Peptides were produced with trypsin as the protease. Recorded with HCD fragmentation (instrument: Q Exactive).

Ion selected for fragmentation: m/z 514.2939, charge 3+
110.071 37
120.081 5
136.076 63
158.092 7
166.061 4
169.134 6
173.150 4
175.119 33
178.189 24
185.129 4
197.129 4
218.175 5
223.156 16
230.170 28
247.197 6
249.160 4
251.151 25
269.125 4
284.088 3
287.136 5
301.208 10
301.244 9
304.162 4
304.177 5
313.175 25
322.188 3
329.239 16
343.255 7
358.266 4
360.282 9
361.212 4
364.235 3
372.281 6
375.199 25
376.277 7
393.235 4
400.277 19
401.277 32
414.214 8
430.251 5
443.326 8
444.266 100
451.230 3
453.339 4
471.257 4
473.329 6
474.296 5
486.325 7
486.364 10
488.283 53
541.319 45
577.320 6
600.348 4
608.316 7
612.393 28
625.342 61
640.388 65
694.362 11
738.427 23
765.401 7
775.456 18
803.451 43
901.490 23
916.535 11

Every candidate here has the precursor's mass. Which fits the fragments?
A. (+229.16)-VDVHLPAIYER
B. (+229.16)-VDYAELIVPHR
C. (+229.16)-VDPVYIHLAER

The answer is C, (+229.16)-VDPVYIHLAER. Matching the b and y ions to the spectrum gives 4 for A, 3 for B and 14 for C.

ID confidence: near certain
Identified fragments:
110.071	Imm-H
136.076	Imm-Y
158.092	y(1)-NH3
169.134	int(PV-CO)
175.119	y(1)
185.129	int(LA)
197.129	int(PV)
223.156	int(IH-CO)
230.170	intact tag
251.151	int(IH)
287.136	y(2)-NH3
301.244	a(1)
304.162	y(2)
313.175	y(5)(2+)
322.188	int(HLA)
329.239	b(1)
364.235	int(IHL)
375.199	y(3)
414.214	int(YIH)
444.266	b(2)
451.230	int(HLAE)
471.257	y(4)-NH3
488.283	y(4)
541.319	b(3)
608.316	y(5)-NH3
612.393	a(4)
625.342	y(5)
640.388	b(4)
738.427	y(6)
775.456	a(5)
803.451	b(5)
901.490	y(7)
916.535	b(6)